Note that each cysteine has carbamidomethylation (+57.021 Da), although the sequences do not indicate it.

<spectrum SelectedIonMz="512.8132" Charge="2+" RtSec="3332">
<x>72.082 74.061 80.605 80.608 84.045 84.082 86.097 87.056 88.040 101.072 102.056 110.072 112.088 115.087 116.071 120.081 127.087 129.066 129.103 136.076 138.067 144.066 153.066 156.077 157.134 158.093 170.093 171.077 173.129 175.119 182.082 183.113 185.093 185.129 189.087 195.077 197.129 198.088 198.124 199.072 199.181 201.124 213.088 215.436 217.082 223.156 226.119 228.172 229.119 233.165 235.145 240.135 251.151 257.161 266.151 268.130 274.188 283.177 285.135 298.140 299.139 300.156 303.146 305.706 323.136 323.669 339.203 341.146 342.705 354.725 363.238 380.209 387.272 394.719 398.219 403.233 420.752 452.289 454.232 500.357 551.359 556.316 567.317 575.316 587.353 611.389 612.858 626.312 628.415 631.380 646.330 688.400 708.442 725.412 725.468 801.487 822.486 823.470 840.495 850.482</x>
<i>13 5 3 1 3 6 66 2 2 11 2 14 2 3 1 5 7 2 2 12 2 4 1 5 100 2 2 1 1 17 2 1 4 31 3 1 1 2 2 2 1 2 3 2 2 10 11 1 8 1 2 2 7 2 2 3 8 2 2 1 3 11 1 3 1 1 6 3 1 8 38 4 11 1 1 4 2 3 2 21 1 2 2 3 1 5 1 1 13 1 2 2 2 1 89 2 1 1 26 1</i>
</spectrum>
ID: AIDPQLIVR - 0.99
PTMs: none; Calculated mass: 1023.6077 Da; Precursor error: +4.1 ppm; Matched intensity: 75%; Bond coverage: 7 of 8; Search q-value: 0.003; Organism: Methanococcus maripaludis; Stretches of unproven order: A1-I2
Ions assigned: immonium V 72.082; immonium Q-NH3 84.045; immonium L/I 86.097; immonium D 88.040; immonium Q 101.072; immonium R-NH3 112.088; a2 157.134; y1-NH3 158.093; y1 175.119; internal-DP-CO 185.093; b2 185.129; internal-PQ-CO 198.124; internal-ID-CO 201.124; internal-DP 213.088; internal-PQ 226.119; internal-ID 229.119; y2-NH3 257.161; y2 274.188; b3 300.156; internal-PQL 339.203; internal-DPQ 341.146; y6-NH3++ 354.725; y6++ 363.238; y3 387.272; y7++ 420.752; internal-PQLI 452.289; internal-IDPQ 454.232; y4 500.357; internal-PQLIV 551.359; y5-NH3 611.389; y5 628.415; y6-NH3 708.442; y6 725.468; y7-H2O 822.486; y7-NH3 823.470; y7 840.495

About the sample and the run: Sample species: Methanococcus maripaludis. Recorded for this sample: strain: JJ (DSM 2067); genome: CP026606; material: cells; medium: McSe medium. The digestion used trypsin. Tandem mass spectra were obtained on Q Exactive by means of HCD fragmentation.